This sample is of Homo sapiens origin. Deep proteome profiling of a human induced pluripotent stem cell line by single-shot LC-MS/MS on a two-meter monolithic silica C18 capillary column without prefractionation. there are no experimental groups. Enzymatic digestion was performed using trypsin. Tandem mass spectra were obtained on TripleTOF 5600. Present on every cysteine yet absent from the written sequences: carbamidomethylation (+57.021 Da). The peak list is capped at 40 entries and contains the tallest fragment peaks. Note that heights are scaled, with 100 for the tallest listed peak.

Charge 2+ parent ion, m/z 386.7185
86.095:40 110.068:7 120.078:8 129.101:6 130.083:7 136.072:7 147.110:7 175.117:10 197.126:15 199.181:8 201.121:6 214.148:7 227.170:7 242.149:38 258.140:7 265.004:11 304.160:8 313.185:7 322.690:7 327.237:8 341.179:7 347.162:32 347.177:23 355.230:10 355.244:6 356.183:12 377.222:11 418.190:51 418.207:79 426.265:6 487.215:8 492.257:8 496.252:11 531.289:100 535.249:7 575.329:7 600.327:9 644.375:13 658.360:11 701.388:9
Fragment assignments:
| m/z | ion |
|---|---|
| 175.117 | y1 |
| 347.162 | y3 |
| 418.207 | y4 |
| 531.289 | y5 |
| 644.375 | y6 |
| 322.690 | y6²⁺ |
| 701.388 | y7 |
| 242.149 | b3 |
| 355.230 | b4 |
| 426.265 | b5 |
| 327.237 | a4 |
| 86.095 | imm. L/I |
Rank 1: AGLLAGDR
ID confidence: very high, 99%
Runners-up: none
Modified residues: none | Chemical formula: C32H57N11O11 | Calculated monoisotopic mass: 771.4239 Da | Precursor error: -1.9 ppm | Intensity explained: 55% | Taxon: Homo sapiens